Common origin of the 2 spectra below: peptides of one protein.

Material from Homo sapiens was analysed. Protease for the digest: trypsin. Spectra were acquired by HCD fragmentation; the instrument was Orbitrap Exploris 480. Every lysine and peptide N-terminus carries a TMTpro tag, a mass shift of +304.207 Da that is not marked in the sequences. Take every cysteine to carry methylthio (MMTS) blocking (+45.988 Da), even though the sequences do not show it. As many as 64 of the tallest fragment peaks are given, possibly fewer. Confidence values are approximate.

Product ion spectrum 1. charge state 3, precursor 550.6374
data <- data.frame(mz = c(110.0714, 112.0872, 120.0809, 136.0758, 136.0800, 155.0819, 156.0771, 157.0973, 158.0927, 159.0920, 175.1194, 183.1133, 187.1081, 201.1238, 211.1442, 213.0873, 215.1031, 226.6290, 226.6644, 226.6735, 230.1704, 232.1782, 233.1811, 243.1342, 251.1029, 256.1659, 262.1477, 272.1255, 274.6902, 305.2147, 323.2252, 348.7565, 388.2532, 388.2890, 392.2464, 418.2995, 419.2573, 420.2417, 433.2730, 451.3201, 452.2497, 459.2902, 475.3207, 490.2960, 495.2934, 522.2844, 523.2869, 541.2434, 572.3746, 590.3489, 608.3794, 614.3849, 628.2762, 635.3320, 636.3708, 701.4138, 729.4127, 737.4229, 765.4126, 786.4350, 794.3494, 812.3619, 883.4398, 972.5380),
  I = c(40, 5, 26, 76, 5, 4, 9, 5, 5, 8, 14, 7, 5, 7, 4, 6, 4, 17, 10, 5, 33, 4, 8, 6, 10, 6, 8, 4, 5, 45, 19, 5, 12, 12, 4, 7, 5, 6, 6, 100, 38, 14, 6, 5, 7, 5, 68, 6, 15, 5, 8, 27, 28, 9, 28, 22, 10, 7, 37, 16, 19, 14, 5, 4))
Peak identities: y(1) +K at 451.3201, y(2) +Y at 614.3849, y(3) +D at 729.4127, y(4) +G at 786.4350, b(1) +M[Oxidation] at 452.2497, b(2) +A at 523.2869, b(3) +L at 636.3708, b(4) +E at 765.4126, b(2)-CH4SO at 459.2902, b(3)-CH4SO at 572.3746, b(4)-CH4SO at 701.4138, b(7)-CH4SO at 972.5380, a(2) at 495.2934, a(3) at 608.3794, a(4) at 737.4229, internal VG at 157.0973, internal LE at 243.1342, internal VGD at 272.1255, Y immonium at 136.0758, tag ion at 305.2147
Potential peptides:
1. M[Oxidation]ALEVGDYK: 0.99

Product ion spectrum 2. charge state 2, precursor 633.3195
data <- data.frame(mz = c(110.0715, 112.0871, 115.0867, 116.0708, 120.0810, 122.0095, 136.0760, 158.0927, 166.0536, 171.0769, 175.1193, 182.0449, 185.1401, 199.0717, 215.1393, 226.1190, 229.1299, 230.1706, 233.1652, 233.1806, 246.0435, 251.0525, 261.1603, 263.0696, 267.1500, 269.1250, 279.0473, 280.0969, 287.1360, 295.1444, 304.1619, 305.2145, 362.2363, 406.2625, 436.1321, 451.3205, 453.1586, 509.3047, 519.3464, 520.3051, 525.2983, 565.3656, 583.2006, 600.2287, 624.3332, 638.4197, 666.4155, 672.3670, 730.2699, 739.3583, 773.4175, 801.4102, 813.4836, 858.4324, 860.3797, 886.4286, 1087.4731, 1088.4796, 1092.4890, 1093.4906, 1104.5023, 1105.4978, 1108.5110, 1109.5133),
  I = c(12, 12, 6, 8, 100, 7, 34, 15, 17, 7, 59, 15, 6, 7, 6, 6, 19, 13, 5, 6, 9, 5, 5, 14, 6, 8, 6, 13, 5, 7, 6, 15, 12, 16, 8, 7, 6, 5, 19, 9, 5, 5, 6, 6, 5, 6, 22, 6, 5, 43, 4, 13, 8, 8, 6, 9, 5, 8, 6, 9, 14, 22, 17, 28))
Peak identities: y(1) +R at 175.1193, y(2) +E at 304.1619, y(3) +C at 453.1586, y(4) +F at 600.2287, y(6) +IF at 860.3797, b(1) +T at 406.2625, b(2) +I at 519.3464, b(3) +F at 666.4155, b(4) +F at 813.4836, y(1)-NH3 at 158.0927, y(2)-NH3 at 287.1360, y(3)-NH3 at 436.1321, y(4)-NH3 at 583.2006, y(5)-NH3 at 730.2699, a(3) at 638.4197, R-NH3 immonium at 112.0871, F immonium at 120.0810, tag ion at 305.2145
Potential peptides:
1. TIFFCER: 0.99

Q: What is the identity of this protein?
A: Cadherin-1 (CDH1, P12830).

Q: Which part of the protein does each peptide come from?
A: TIFFCER (599-605), MALEVGDYK (656-664).

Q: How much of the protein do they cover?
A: 16 of 882 residues, which is 2%.